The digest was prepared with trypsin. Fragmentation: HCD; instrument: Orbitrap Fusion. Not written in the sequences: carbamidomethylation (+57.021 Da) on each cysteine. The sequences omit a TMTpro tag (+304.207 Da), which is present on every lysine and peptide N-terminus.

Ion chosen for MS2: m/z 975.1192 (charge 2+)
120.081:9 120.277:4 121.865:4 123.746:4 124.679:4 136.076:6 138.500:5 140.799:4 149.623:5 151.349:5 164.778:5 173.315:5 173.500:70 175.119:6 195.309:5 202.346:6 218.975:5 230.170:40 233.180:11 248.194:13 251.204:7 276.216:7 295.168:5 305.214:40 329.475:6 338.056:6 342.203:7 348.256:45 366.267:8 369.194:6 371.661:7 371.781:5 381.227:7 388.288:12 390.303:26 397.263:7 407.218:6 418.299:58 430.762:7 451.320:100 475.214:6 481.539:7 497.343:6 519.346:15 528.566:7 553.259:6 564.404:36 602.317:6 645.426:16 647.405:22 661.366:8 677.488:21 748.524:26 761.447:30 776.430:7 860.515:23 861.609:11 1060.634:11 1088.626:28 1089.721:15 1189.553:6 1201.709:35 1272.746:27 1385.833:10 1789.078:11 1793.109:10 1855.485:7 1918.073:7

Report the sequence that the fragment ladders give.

The uncharged mass of the precursor at m/z 975.1192 (2+) is 1948.224 Da.

From the C-terminus, the y series, with water plus one proton (19.018) as its origin:
y1 451.320: +432.302 = K(+304.21)
y2 564.404: +113.084 = L/I
y3 677.488: +113.084 = L/I
y4 748.524: +71.036 = A
y5 861.609: +113.085 = L/I
y7 1089.721: +228.112 = possibly D + L/I, or E + V, or M + P
Interval from the last y ion to the full peptide (MH+): 859.51 = residues not identified by this step

For the b series, read from the N-terminus and start from a proton (1.007):
b1 418.299: +417.292 = L/I with the terminal +304.21
b2 519.346: +101.047 = T
b3 647.405: +128.059 = Q
b4 761.447: +114.042 = N
b5 860.515: +99.068 = V
b7 1088.626: +228.111 = possibly D + L/I, or E + V, or M + P
b8 1201.709: +113.083 = L/I
b9 1272.746: +71.037 = A
b10 1385.833: +113.087 = L/I
Last b ion to MH+ minus water: 545.39 = possibly K(+304.21) + L/I

Result: LTQNV[gap 228.111]LALLK, incomplete where a mass is shown. L = Leu or Ile.

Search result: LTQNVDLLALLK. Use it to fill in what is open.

228.111 = DL (calculated 228.111)
Whole peptide: calculated 1948.222 Da, measured 1948.224.

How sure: 99%
Annotation: 305.21: tag ion; 342.20: int DLL; 390.30: a1; 418.30: b1; 451.32: y1; 519.35: b2; 564.40: y2; 647.41: b3; 677.49: y3; 748.52: y4; 761.45: b4; 860.52: b5; 861.61: y5; 1060.63: a7; 1088.63: b7; 1089.72: y7; 1201.71: b8; 1272.75: b9; 1385.83: b10